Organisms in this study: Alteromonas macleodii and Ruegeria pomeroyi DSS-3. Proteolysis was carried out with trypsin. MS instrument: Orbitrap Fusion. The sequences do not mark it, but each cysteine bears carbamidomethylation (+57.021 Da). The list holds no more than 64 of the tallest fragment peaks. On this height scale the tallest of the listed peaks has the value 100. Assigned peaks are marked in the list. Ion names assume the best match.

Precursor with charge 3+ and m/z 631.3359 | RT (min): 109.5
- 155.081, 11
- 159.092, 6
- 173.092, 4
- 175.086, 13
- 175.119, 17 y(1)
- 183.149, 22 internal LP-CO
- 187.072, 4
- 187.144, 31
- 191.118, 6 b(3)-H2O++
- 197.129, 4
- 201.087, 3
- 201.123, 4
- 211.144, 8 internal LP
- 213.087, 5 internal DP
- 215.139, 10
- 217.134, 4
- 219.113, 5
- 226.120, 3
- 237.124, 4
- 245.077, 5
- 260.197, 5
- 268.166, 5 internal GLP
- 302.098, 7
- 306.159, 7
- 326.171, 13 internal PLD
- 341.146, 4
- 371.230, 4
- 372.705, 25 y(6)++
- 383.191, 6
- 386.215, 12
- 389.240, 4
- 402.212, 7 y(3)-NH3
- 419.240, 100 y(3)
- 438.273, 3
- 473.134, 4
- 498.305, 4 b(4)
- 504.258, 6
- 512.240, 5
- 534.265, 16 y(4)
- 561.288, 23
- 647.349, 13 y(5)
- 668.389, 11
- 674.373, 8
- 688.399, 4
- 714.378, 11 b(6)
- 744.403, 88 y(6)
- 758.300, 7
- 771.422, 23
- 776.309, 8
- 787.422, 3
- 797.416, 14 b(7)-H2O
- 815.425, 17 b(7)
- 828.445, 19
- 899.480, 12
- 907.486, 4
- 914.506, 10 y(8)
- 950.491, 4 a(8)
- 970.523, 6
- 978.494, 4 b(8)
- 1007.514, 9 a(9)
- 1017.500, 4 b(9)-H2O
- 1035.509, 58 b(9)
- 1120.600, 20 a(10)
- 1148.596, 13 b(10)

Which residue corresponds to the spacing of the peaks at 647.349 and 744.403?
A gap of 97.054 fits proline (P), residue mass 97.053.

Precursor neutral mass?
It is 1890.986 Da, since (m/z − 1.00728) × 3 gives that value.

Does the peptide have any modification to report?
Negative.

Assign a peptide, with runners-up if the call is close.
* IREVSETYGLPLDPFR	0.99
Probably co-isolated: TIEDMDAFAAGPIGDEIK, 3+, precursor 631.64. Ions: b(2) 215.139, y(2) 260.197, y(3) 389.240, y(5) 561.288, y(6) 674.373, y(7) 771.422, b(7) 776.309, y(8) 828.445, y(9) 899.480, y(10) 970.523